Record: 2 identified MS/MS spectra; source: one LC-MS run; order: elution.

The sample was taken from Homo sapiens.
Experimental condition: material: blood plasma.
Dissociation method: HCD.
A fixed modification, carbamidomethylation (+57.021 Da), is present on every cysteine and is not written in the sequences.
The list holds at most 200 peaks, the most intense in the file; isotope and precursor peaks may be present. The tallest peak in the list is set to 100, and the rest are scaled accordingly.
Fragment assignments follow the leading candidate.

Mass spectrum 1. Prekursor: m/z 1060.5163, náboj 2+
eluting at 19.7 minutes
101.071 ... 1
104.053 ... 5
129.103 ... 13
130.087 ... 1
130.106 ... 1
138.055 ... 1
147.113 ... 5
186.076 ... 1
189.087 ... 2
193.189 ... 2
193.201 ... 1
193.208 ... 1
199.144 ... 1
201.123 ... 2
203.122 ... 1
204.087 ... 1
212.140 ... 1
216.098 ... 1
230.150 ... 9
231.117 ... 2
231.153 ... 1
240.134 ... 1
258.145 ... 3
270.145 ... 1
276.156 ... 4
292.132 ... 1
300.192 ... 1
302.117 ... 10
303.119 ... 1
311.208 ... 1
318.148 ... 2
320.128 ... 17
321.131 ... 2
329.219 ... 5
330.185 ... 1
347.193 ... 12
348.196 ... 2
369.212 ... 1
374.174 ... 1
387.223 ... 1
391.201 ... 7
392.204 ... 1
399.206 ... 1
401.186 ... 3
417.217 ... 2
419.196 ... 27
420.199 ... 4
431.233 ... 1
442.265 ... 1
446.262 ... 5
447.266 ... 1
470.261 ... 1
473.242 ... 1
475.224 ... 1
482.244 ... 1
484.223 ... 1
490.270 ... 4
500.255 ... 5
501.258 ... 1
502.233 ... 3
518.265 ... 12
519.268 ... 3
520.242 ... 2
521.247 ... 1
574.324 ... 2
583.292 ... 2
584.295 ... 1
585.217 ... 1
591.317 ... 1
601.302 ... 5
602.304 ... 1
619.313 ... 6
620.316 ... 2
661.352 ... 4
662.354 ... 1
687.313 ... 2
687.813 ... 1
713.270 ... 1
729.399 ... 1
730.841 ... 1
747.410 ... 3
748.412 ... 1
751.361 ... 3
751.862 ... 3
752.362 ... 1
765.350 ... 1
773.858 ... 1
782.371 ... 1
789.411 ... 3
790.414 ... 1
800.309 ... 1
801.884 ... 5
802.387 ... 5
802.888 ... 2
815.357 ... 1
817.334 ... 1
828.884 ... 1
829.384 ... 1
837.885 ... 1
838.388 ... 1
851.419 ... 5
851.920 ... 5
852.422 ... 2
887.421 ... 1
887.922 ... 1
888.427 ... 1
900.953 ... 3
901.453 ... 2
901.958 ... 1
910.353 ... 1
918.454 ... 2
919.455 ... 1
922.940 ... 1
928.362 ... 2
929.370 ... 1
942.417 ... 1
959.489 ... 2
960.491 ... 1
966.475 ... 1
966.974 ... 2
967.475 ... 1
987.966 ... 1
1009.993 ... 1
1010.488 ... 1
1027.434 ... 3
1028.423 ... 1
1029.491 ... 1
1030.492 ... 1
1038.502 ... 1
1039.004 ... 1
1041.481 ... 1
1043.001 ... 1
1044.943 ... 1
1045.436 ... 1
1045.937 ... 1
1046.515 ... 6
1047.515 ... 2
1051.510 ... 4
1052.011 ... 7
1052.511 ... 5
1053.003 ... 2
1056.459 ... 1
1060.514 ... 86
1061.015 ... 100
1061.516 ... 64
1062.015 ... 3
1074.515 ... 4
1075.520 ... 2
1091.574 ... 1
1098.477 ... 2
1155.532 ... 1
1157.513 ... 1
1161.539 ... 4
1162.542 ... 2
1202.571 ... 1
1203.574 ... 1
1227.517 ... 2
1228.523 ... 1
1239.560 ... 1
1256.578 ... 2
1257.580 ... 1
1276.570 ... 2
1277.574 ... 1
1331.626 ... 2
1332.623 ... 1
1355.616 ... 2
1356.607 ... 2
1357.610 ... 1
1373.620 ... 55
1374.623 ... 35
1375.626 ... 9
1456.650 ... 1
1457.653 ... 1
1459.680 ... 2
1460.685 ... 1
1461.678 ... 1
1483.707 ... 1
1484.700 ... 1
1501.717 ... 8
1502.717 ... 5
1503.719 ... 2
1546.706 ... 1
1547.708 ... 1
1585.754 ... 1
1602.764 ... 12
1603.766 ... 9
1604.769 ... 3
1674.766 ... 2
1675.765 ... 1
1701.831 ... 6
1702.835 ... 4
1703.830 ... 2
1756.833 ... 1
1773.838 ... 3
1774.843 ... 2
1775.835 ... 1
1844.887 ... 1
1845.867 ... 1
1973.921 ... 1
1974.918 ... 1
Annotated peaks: 101.071 is Q immonium, 104.053 is M immonium, 129.103 is y1-H2O, 130.087 is y1-NH3, 130.106 is y1-H2O isotope, 147.113 is y1, 189.087 is b2, 199.144 is internal-VV, 201.123 is internal-VT, 203.122 is internal-MV-CO, 212.140 is internal-TK-H2O, 216.098 is internal-QS, 230.150 is internal-TK, 231.117 is internal-MV, 231.153 is internal-TK isotope, 258.145 is y2-H2O, 276.156 is y2, 292.132 is a3, 300.192 is internal-VVT, 302.117 is b3-H2O, 303.119 is b3-H2O isotope, 311.208 is internal-VTK-H2O, 318.148 is internal-SMV, 320.128 is b3, 321.131 is b3 isotope, 329.219 is internal-VTK, 330.185 is internal-MVV, 347.193 is y3, 348.196 is y3 isotope, 391.201 is a4, 392.204 is a4 isotope, 401.186 is b4-H2O, 417.217 is internal-SMVV, 419.196 is b4, 420.199 is b4 isotope, 431.233 is internal-MVVT, 446.262 is y4, 447.266 is y4 isotope, 490.270 is a5, 500.255 is b5-H2O, 501.258 is b5-H2O isotope, 518.265 is b5, 519.268 is b5 isotope, 574.324 is y5, 585.217 is internal-PDDQE, 591.317 is a6, 601.302 is b6-H2O, 602.304 is b6-H2O isotope, 619.313 is b6, 620.316 is b6 isotope, 661.352 is y6, 662.354 is y6 isotope, 687.313 is y12^2, 687.813 is y12^2 isotope, 713.270 is internal-PDDQEQ, 729.399 is b7-H2O, 747.410 is b7, 748.412 is b7 isotope, 751.361 is y13^2, 751.862 is y13^2 isotope, 752.362 is y13^2 2nd isotope, 765.350 is b14-NH3^2, 773.858 is b14^2, 789.411 is y7, 790.414 is y7 isotope, 801.884 is y14^2, 802.387 is y14^2 isotope, 802.888 is y14^2 2nd isotope, 828.884 is b15-H2O^2, 829.384 is b15-H2O^2 isotope, 837.885 is b15^2, 838.388 is b15^2 isotope, 851.419 is y15^2, 851.920 is y15^2 isotope, 852.422 is y15^2 2nd isotope, 887.421 is b16^2, 887.922 is b16^2 isotope, 888.427 is b16^2 2nd isotope, 900.953 is y16^2, 901.453 is y16^2 isotope, 901.958 is y16^2 2nd isotope, 918.454 is y8, 919.455 is y8 isotope, 922.940 is b17^2, 959.489 is b9, 960.491 is b9 isotope, 966.475 is y17^2, 966.974 is y17^2 isotope, 967.475 is y17^2 2nd isotope, 1009.993 is y18^2, 1010.488 is y18^2 isotope, 1029.491 is y9-NH3, 1030.492 is y9-NH3 isotope, 1046.515 is y9, 1047.515 is y9 isotope, 1051.510 is p-H2O^2, 1052.011 is p-H2O^2 isotope, 1052.511 is p-H2O^2 2nd isotope, 1060.514 is p^2, 1061.015 is p^2 isotope, 1061.516 is p^2 2nd isotope, 1062.015 is p^2 3rd isotope, 1074.515 is b10, 1075.520 is b10 isotope, 1161.539 is y10, 1162.542 is y10 isotope, 1202.571 is b11, 1203.574 is b11 isotope, 1276.570 is y11, 1277.574 is y11 isotope, 1331.626 is b12, 1332.623 is b12 isotope, 1355.616 is y12-H2O, 1373.620 is y12, 1374.623 is y12 isotope, 1375.626 is y12 2nd isotope, 1459.680 is b13, 1460.685 is b13 isotope, 1461.678 is b13 2nd isotope, 1483.707 is y13-H2O, 1484.700 is y13-NH3, 1501.717 is y13, 1502.717 is y13 isotope, 1503.719 is y13 2nd isotope, 1546.706 is b14, 1547.708 is b14 isotope, 1602.764 is y14, 1603.766 is y14 isotope, 1604.769 is y14 2nd isotope, 1674.766 is b15, 1675.765 is b15 isotope, 1701.831 is y15, 1702.835 is y15 isotope, 1703.830 is y15 2nd isotope, 1773.838 is b16, 1774.843 is b16 isotope, 1775.835 is b16 2nd isotope, 1844.887 is b17, 1973.921 is b18, 1974.918 is b18 isotope
Rank 1: TSMVVTKPDDQEQSQVAEK
Confidence in the match: 99%
Modifications: none
Cleavages seen: 18 of 18
Protein match: Inter-alpha-trypsin inhibitor heavy chain H4 (ITIH4, Q14624)
Protein positions: 589-607
Taxon: Homo sapiens
Observed mass: 2119.018 Da

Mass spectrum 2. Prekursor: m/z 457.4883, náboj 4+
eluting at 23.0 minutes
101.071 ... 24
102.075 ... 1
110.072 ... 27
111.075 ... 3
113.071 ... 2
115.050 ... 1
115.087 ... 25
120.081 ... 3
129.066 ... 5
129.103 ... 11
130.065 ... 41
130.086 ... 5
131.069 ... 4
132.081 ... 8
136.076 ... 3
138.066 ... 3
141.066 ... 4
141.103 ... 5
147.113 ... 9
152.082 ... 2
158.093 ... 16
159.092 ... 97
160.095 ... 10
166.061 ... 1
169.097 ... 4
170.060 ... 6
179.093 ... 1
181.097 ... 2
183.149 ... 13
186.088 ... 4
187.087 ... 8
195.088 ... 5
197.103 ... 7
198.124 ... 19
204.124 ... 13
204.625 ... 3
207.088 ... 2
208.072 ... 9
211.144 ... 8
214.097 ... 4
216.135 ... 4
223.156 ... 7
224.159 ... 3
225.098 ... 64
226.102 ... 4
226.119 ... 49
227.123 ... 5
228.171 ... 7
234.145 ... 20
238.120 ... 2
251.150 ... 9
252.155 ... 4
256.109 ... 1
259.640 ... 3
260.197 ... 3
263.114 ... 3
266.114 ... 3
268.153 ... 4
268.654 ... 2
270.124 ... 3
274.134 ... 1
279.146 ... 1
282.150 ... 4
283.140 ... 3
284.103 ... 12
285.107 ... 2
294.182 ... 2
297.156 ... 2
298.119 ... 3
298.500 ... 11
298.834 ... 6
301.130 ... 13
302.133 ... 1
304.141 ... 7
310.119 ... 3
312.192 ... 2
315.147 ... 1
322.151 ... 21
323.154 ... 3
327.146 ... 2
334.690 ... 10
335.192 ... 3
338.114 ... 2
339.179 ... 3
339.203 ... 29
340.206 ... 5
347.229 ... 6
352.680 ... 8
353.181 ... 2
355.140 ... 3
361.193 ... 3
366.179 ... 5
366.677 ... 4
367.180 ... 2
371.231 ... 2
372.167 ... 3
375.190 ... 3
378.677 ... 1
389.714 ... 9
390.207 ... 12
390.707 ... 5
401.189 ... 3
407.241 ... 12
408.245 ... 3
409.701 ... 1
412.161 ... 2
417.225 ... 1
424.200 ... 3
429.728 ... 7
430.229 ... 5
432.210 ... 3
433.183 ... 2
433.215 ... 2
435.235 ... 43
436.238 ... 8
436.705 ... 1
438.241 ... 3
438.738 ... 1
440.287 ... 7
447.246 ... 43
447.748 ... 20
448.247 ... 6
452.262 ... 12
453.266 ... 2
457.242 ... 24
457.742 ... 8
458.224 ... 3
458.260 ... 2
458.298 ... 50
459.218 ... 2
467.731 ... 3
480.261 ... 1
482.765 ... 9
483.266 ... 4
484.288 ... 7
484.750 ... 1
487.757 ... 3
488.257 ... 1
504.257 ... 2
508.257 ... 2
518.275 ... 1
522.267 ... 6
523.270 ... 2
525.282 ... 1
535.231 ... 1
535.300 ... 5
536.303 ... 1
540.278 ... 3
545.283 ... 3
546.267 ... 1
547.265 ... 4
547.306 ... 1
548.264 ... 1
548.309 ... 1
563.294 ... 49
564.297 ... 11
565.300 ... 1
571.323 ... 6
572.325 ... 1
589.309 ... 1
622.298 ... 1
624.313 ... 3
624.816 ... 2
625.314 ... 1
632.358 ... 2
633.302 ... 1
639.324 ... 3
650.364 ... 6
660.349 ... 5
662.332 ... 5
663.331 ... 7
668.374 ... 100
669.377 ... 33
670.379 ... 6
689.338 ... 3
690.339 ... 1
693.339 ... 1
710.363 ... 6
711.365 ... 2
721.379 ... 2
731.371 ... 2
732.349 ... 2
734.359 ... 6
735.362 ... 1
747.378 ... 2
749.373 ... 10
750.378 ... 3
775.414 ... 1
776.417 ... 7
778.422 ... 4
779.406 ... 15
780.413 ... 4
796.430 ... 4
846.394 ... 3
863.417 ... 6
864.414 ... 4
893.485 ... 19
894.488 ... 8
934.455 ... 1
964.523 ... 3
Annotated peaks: 101.071 is Q immonium, 102.075 is Q immonium isotope, 110.072 is H immonium, 111.075 is H immonium isotope, 129.103 is y1-H2O, 130.086 is y1-NH3, 141.103 is internal-AP-CO, 147.113 is y1, 158.093 is internal-NA-CO, 159.092 is W immonium, 160.095 is W immonium isotope, 169.097 is internal-AP, 183.149 is internal-PI-CO, 186.088 is internal-NA, 197.103 is a2, 198.124 is internal-PQ-CO, 207.088 is b2-H2O, 211.144 is internal-PI, 216.135 is y2-H2O, 223.156 is internal-HI-CO, 224.159 is internal-HI-CO isotope, 225.098 is b2, 226.102 is b2 isotope, 226.119 is internal-PQ, 227.123 is internal-PQ isotope, 234.145 is y2, 251.150 is internal-HI, 282.150 is b5^2, 283.140 is internal-NAP, 297.156 is internal-APQ, 298.500 is y8^3, 298.834 is y8^3 isotope, 301.130 is internal-WN, 302.133 is internal-WN isotope, 304.141 is b3-H2O, 315.147 is internal-QW, 322.151 is b3, 323.154 is b3 isotope, 334.690 is y6^2, 335.192 is y6^2 isotope, 339.203 is internal-PIQ, 340.206 is internal-PIQ isotope, 347.229 is y3, 372.167 is internal-WNA, 375.190 is b6^2, 389.714 is y7-H2O^2, 390.207 is y7-NH3^2, 390.707 is y7-NH3^2 isotope, 407.241 is a4, 408.245 is a4 isotope, 417.225 is b4-H2O, 432.210 is b7^2, 435.235 is b4, 436.238 is b4 isotope, 438.241 is y8-H2O^2, 438.738 is y8-H2O^2 isotope, 447.246 is y8^2, 447.748 is y8^2 isotope, 448.247 is y8^2 2nd isotope, 459.218 is b8-NH3^2, 467.731 is b8^2, 482.765 is y9^2, 483.266 is y9^2 isotope, 484.288 is y4, 522.267 is internal-PSHIS, 523.270 is internal-PSHIS isotope, 525.282 is internal-PIQW, 535.300 is a5, 536.303 is a5 isotope, 545.283 is b5-H2O, 546.267 is b5-NH3, 547.265 is internal-PQPSH, 548.264 is internal-PQPSH isotope, 563.294 is b5, 564.297 is b5 isotope, 565.300 is b5 2nd isotope, 571.323 is y5, 572.325 is y5 isotope, 624.313 is y11-NH3^2, 624.816 is y11-NH3^2 isotope, 625.314 is y11-NH3^2 2nd isotope, 639.324 is internal-PIQWN, 650.364 is y6-H2O, 660.349 is internal-PQPSHI, 668.374 is y6, 669.377 is y6 isotope, 670.379 is y6 2nd isotope, 710.363 is internal-PIQWNA, 711.365 is internal-PIQWNA isotope, 721.379 is a6, 732.349 is b6-NH3, 749.373 is b6, 750.378 is b6 isotope, 778.422 is y7-H2O, 779.406 is y7-NH3, 780.413 is y7-NH3 isotope, 796.430 is y7, 846.394 is b7-NH3, 863.417 is b7, 864.414 is b7 isotope, 893.485 is y8, 894.488 is y8 isotope, 934.455 is b8, 964.523 is y9
Rank 1: SHPIQWNAPQPSHISK
Confidence in the match: 99%
Modifications: none
Cleavages seen: 14 of 15
Protein match: Fibronectin (FN1, P02751)
Protein positions: 625-640
Taxon: Homo sapiens
Observed mass: 1825.924 Da